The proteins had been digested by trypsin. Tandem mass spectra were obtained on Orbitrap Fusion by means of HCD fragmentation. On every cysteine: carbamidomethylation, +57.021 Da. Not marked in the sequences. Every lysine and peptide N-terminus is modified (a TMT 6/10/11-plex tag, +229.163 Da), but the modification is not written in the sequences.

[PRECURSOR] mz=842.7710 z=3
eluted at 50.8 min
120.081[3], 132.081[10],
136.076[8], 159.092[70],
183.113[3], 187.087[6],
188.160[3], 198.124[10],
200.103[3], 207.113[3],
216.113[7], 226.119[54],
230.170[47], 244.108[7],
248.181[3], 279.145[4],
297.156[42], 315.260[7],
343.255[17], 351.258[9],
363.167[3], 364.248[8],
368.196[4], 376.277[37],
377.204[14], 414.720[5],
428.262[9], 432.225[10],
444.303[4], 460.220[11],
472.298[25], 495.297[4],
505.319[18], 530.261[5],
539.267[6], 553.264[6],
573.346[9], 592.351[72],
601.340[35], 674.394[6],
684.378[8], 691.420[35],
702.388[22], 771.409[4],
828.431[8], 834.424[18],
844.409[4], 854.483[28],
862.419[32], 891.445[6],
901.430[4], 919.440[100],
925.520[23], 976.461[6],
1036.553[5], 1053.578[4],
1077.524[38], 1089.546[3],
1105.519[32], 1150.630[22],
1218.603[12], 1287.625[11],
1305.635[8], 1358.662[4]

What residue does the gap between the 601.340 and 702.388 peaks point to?
A gap of 101.048 fits threonine (T), residue mass 101.048.

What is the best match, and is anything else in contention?
  LEETCGWLSAPQAYVSEK (prob. 99%)

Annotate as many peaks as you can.
136.076 [imm(Y)] | 159.092 [imm(W)] | 198.124 [int PQ-CO] | 200.103 [int QA] | 216.113 [int GW-CO] | 226.119 [int PQ] | 230.170 [tag ion] | 244.108 [int GW] | 297.156 [int APQ] | 315.260 [a1] | 343.255 [b1] | 363.167 [int QAY] | 368.196 [int APQA] | 376.277 [y1] | 444.303 [a2] | 460.220 [int PQAY] | 472.298 [b2] | 505.319 [y2] | 573.346 [a3] | 592.351 [y3] | 601.340 [b3] | 674.394 [y4-NH3] | 684.378 [b4-H2O] | 691.420 [y4] | 702.388 [b4] | 834.424 [a5] | 844.409 [b5-H2O] | 854.483 [y5] | 862.419 [b5] | 891.445 [a6] | 901.430 [b6-H2O] | 919.440 [b6] | 925.520 [y6] | 1036.553 [y7-NH3] | 1053.578 [y7] | 1077.524 [a7] | 1105.519 [b7] | 1150.630 [y8] | 1218.603 [b8] | 1287.625 [b9-H2O] | 1305.635 [b9] | 1358.662 [b10-H2O]

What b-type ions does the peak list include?
b1, b2, b3, b4, b5, b6, b7, b8 and b9.